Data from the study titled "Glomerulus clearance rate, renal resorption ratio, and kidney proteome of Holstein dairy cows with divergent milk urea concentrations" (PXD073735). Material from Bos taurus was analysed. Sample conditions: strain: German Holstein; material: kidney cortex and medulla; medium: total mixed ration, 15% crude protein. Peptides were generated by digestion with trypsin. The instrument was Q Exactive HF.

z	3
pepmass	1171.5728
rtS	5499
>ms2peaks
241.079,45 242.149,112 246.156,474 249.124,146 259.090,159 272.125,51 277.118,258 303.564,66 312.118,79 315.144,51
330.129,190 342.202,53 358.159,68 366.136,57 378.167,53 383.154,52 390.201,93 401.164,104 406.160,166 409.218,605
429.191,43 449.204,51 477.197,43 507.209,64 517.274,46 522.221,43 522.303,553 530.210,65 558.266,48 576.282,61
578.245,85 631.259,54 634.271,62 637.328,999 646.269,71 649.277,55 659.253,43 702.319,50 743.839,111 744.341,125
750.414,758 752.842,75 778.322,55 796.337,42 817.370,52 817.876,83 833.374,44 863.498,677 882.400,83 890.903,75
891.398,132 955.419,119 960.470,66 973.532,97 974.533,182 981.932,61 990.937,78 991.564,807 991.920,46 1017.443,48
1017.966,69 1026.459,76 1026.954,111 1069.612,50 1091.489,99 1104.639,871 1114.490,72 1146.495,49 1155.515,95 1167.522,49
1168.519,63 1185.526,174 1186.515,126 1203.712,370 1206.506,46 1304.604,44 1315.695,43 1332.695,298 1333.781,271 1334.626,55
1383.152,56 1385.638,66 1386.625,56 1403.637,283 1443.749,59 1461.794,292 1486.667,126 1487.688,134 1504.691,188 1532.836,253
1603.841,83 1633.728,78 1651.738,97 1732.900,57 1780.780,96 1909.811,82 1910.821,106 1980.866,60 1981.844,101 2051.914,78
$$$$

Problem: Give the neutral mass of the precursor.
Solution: The value is 3511.697 Da, the product of (m/z − 1.00728) and 3.

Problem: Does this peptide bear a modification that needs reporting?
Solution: No, there is none to report.

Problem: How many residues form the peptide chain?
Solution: Length: 30 residues.

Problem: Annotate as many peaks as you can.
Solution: 246.16 = y2 | 409.22 = y3 | 522.30 = y4 | 637.33 = y5 | 750.41 = y6 | 863.50 = y7 | 991.56 = y8 | 1104.64 = y9 | 1203.71 = y10 | 1461.79 = y12 | 1532.84 = y13 | 1603.84 = y14 | 1732.90 = y15 | 277.12 = b2 | 390.20 = b3 | 576.28 = b4 | 833.37 = b6 | 1114.49 = b9 | 1185.53 = b10 | 1403.64 = b12 | 702.32 = b12²⁺ | 1504.69 = b13 | 752.84 = b13²⁺ | 1651.74 = b14 | 1780.78 = b15 | 890.90 = b15²⁺ | 1909.81 = b16 | 955.42 = b16²⁺ | 1980.87 = b17 | 990.94 = b17²⁺ | 2051.91 = b18 | 1026.46 = b18²⁺ | 1155.52 = b20²⁺ | 973.53 = y8-H2O | 974.53 = y8-NH3 | 558.27 = b4-H2O | 1167.52 = b10-H2O | 1168.52 = b10-NH3 | 1385.64 = b12-H2O | 1386.63 = b12-NH3 | 1486.67 = b13-H2O | 743.84 = b13-H2O²⁺ | 744.34 = b13-NH3²⁺ | 1633.73 = b14-H2O | 817.37 = b14-H2O²⁺ | 817.88 = b14-NH3²⁺ | 882.40 = b15-NH3²⁺ | 981.93 = b17-H2O²⁺ | 1017.44 = b18-H2O²⁺ | 1146.50 = b20-H2O²⁺ | 249.12 = a2 | 241.08 = internal EE-H2O | 242.15 = internal LQ | 259.09 = internal EE | 272.13 = internal EAA | 312.12 = internal EEA-H2O | 315.14 = internal WQ | 330.13 = internal EEA | 342.20 = internal EVL | 358.16 = internal EEV | 378.17 = internal TFE | 401.16 = internal EEAA | 406.16 = internal FEE | 449.20 = internal ATFE | 477.20 = internal FEEA | 507.21 = internal TFEE | 891.40 = b15²⁺ 13C | 1026.95 = b18²⁺ 13C | 1910.82 = b16 13C

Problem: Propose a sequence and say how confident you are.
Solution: EFLWQEGHSAFATFEEAAEEVLQILDLYAR, probability 99%

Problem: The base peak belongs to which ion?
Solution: m/z: 637.328 | Ion: y5 | Description: the last 5 residues (DLYAR), charge 1+

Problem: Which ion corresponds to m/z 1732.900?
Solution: The peak at m/z 1732.900 belongs to y15, i.e. the last 15 residues (EAAEEVLQILDLYAR), charge 1+.

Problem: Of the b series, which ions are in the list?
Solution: b2, b3, b4, b6, b9, b10, b12, b13, b14, b15, b16, b17, b18 and b20.

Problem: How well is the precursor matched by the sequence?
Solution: Referenced to the computed m/z of 1171.5718, the error is +0.8 ppm.